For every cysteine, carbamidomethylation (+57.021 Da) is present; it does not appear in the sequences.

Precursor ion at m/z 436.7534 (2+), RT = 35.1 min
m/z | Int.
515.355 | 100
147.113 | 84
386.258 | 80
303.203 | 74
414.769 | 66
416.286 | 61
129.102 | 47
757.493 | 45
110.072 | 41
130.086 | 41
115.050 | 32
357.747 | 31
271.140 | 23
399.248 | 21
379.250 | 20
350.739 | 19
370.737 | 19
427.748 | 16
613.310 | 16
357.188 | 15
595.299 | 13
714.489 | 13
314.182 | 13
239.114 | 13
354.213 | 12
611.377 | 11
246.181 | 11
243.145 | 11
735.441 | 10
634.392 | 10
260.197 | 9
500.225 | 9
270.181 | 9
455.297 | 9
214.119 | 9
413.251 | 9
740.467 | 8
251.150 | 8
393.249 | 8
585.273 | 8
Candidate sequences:
  HTFGGIIK [0.99]
Elemental formula: C41H65N11O10
Calculated monoisotopic mass: 871.4916 Da
Precursor error: +0.8 ppm
Matched intensity: 29%
Bonds covered: 5 of 7
Taxon: Phaffia rhodozyma
Stretches of unproven order: F3-G5
Peak identities: H immonium (110.072); y1-H2O (129.102); y1-NH3 (130.086); y1 (147.113); b2 (239.114); y2 (260.197); precursor-H2O++ (427.748); b5 (500.225); b6-H2O (595.299); b6 (613.310); y6 (634.392); y7 (735.441)

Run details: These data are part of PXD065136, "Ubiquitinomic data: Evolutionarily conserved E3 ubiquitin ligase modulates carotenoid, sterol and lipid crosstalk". Sample organism: Phaffia rhodozyma. Sample conditions: strain: CBS 6938; genotype: wild type; material: cells; time: 12 h culture; extract: K-ε-GG ubiquitin remnant peptide enrichment. Digestion protease: trypsin. Instrument = Q Exactive HF-X; fragmentation = HCD.